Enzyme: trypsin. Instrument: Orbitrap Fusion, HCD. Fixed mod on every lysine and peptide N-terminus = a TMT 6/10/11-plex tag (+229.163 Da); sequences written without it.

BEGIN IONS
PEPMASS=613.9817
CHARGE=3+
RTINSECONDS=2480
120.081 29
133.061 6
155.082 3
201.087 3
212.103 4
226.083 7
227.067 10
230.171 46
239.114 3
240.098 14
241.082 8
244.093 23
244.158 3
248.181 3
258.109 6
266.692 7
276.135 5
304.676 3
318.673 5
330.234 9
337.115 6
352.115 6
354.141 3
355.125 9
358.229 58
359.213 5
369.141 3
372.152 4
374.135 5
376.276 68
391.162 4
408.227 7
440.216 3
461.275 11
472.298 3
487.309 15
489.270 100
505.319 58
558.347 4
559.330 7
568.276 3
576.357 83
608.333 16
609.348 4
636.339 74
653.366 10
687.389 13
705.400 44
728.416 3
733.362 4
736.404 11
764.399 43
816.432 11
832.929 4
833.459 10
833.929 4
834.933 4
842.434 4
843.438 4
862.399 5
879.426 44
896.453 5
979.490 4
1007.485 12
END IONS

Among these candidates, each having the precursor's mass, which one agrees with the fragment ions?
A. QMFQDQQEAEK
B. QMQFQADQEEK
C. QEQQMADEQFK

A: QMFQDQQEAEK.

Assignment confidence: 99%
What each peak is:
ion	m/z
Imm-F	120.08
internal EA	201.09
intact tag	230.17
internal QE-18	240.10
internal QD	244.09
y2-18(2+)	244.16
internal QE	258.11
internal FQ	276.14
a1	330.23
b1	358.23
internal QDQ	372.15
y1	376.28
internal FQD	391.16
y5-18(2+)	408.23
a2	461.28
y2-18	487.31
b2	489.27
y2	505.32
y3-18	558.35
y3-17	559.33
y3	576.36
b3	636.34
y4-18	687.39
y4	705.40
a4	736.40
b4	764.40
y5-17	816.43
y5	833.46
b5-17	862.40
b5	879.43
a6	979.49
b6	1007.49